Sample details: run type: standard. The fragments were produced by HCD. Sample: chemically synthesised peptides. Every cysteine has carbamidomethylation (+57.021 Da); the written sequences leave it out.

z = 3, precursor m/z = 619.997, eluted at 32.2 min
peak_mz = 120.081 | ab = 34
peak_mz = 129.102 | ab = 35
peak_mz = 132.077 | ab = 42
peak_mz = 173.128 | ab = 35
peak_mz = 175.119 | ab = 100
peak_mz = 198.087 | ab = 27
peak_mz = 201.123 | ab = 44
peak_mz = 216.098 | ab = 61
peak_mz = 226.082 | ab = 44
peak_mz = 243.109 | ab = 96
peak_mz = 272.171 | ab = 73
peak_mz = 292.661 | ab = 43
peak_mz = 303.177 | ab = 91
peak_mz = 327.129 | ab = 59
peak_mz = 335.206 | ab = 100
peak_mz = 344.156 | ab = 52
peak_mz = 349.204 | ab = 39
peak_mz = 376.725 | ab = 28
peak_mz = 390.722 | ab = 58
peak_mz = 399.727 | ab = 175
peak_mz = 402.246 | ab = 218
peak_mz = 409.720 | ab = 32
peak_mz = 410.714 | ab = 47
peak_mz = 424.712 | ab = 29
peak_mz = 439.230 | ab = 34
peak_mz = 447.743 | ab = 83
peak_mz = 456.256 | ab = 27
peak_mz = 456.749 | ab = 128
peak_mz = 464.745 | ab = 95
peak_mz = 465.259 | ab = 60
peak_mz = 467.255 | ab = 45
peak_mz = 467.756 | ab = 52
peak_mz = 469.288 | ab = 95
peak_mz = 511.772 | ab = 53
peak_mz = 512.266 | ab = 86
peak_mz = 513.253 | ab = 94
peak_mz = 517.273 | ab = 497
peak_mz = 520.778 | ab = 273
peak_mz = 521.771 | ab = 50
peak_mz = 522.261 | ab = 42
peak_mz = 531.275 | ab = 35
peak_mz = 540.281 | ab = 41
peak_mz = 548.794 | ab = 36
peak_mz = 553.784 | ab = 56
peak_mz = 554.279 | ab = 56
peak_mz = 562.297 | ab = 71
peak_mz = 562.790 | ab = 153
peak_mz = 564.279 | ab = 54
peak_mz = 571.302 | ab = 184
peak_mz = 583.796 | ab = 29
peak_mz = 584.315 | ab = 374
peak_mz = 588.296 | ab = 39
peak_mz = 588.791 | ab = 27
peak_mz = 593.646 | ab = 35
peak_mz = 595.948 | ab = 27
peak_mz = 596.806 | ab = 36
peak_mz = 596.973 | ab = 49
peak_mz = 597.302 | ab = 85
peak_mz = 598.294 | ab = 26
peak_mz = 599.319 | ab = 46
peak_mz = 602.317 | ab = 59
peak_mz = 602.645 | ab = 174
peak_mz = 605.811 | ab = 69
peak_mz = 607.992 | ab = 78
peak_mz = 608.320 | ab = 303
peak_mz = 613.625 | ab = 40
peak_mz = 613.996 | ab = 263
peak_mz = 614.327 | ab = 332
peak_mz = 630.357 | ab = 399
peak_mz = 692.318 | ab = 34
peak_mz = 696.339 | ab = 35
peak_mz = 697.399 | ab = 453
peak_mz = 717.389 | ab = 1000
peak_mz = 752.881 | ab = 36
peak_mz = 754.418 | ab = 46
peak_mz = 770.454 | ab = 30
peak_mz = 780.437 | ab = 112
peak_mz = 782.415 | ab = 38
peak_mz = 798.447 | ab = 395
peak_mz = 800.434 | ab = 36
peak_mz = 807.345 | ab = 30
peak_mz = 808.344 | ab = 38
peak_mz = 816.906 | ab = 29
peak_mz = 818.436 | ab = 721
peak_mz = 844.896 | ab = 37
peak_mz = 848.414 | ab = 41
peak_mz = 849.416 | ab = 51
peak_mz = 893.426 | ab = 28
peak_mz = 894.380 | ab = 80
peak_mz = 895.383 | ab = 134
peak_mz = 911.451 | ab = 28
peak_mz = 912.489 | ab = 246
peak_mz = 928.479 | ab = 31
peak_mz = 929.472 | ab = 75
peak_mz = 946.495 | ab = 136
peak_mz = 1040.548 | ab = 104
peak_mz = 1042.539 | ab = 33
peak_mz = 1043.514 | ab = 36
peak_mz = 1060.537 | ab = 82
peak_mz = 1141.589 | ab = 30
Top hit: ARLQDLTNQTSLDVQR, probability 99%
Backbone bonds with an ion: 12 of 15; Stretches of unproven order: A1-Q4
Peak assignments: 717.39: y6, 818.44: y7, 517.27: y4, 697.40: b6, 630.36: y5, 798.45: b7, 584.32: b5, 614.33: p-NH3+++, 520.78: b9++, 614.00: p-H2O+++, 912.49: b8, 402.25: y3, 571.30: b10++, 399.73: b7++, 562.79: b10-NH3++, 946.50: y8, 456.75: b8++, 780.44: b7-H2O, 1040.55: b9, 175.12: y1, 243.11: NQ internal, 469.29: b4, 464.75: y8-H2O++, 303.18: y2, 512.27: b9-NH3++, 447.74: b8-H2O++, 1060.54: y9, 929.47: y8-NH3, 562.30: b10-H2O++, 605.81: b11-H2O++, 216.10: TN internal, 390.72: b7-H2O++, 511.77: b9-H2O++, 344.16: TNQ internal, 521.77: y9-H2O++, 201.12: SL internal, 292.66: b5++, 522.26: y9-NH3++, 349.20: b6++, 1043.51: y9-NH3, 800.43: y7-H2O, 173.13: SL-CO internal, 409.72: y7++, 928.48: y8-H2O, 770.45: a7, 1141.59: b10, 198.09: TN-H2O internal